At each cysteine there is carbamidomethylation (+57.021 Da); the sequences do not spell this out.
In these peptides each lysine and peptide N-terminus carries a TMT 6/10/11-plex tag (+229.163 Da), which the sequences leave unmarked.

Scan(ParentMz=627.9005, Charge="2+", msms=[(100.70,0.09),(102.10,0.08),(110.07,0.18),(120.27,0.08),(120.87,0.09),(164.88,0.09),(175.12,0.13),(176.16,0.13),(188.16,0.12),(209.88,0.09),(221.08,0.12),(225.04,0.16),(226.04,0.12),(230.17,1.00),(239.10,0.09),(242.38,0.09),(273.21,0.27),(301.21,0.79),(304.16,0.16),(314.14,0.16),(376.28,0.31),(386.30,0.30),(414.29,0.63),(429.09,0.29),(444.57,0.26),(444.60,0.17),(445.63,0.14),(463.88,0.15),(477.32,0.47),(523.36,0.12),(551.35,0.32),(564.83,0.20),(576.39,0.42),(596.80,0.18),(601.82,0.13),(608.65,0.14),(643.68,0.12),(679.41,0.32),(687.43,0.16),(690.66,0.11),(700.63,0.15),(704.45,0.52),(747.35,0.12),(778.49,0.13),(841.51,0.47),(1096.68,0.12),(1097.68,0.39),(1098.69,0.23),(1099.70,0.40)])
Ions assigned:
- 376.28: y1 +K
- 477.32: y2 +T
- 841.51: y5 +NLH
- 301.21: b1 +A
- 414.29: b2 +L
- 273.21: a1
- 386.30: a2
- 110.07: H immonium
- 230.17: intact tag
Ranked matches:
- ALNLHTK: 0.80

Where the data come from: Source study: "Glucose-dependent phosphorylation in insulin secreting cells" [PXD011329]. The sample originates from Rattus norvegicus. Recorded for this sample: strain: INS-1E; material: cell lysate; medium: Krebs-Ringer bicarbonate HEPES buffer; multiplexed conditions: high glucose 16.7 mM and low glucose 2.5 mM at 5, 30 and 60 min. The protein sample was treated with trypsin for digestion. The instrument used was LTQ Orbitrap Elite.